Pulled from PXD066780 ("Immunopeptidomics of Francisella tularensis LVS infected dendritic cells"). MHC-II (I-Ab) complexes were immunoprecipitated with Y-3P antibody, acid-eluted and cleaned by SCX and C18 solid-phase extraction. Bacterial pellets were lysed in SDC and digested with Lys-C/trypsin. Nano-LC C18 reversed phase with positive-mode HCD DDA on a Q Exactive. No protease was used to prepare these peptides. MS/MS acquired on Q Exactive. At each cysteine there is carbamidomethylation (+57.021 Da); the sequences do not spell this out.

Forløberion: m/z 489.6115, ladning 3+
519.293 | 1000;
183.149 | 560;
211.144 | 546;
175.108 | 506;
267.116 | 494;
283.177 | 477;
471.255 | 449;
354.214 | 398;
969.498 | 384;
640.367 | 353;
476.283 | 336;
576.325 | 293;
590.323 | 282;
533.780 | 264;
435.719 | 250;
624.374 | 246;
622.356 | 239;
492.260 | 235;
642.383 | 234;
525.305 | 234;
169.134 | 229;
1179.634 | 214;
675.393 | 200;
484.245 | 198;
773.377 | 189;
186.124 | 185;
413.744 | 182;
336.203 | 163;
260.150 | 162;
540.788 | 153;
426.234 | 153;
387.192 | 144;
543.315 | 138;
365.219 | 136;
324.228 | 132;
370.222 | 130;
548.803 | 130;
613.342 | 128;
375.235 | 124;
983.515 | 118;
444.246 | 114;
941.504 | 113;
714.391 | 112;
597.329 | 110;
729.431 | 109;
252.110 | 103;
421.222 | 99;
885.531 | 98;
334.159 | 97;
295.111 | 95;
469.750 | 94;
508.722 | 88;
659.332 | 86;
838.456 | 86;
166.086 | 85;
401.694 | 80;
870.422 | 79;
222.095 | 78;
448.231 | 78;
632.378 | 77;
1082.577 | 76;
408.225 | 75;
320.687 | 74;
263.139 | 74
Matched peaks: 175.11 [y2], 267.12 [a2], 295.11 [b2], 324.23 [int. PLI], 387.19 [b6++], 408.23 [int. NPVP], 435.72 [b7++], 448.23 [int. VHNP], 533.78 [b9++], 590.32 [b10++], 659.33 [b5], 773.38 [b6], 870.42 [b7], 941.50 [a8], 969.50 [b8], 1179.63 [b10]
Matches: {"MYKVHNPVPLIVG": "99%"}
Calculated mass: 1465.8115 Da; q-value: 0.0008